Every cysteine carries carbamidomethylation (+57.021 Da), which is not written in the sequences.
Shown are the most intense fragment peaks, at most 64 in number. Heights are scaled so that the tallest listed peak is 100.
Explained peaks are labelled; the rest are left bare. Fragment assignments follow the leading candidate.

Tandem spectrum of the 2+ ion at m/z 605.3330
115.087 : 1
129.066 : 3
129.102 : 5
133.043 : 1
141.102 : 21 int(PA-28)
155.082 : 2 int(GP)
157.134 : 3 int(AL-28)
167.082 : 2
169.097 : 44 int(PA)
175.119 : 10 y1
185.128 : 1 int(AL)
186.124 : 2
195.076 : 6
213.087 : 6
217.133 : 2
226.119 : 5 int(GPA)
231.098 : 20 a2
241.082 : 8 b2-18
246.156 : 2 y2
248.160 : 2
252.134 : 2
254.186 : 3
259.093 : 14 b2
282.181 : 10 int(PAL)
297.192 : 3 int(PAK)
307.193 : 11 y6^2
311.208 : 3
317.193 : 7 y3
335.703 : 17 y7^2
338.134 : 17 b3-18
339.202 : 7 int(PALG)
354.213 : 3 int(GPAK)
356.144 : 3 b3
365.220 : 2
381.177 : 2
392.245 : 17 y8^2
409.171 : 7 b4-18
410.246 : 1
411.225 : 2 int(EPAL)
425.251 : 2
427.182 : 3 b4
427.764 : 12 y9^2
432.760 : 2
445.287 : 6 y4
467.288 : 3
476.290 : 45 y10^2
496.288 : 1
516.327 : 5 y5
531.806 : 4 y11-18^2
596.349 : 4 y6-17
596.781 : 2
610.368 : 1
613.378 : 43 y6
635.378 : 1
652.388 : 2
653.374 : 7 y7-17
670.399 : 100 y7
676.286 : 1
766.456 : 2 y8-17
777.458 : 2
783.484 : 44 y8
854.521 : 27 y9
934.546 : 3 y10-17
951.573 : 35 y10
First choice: EEPALGPAKAAR
Confidence in the match: 0.99
PTMs: none | Elemental formula: C52H88N16O17 | Theoretical neutral mass: 1208.6513 Da | Share of listed intensity explained: 91% | Bond coverage: 10 of 11 | Order taken from the database: none

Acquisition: Recorded for this sample: run type: standard. Fragmentation = HCD. Source: synthetic peptides.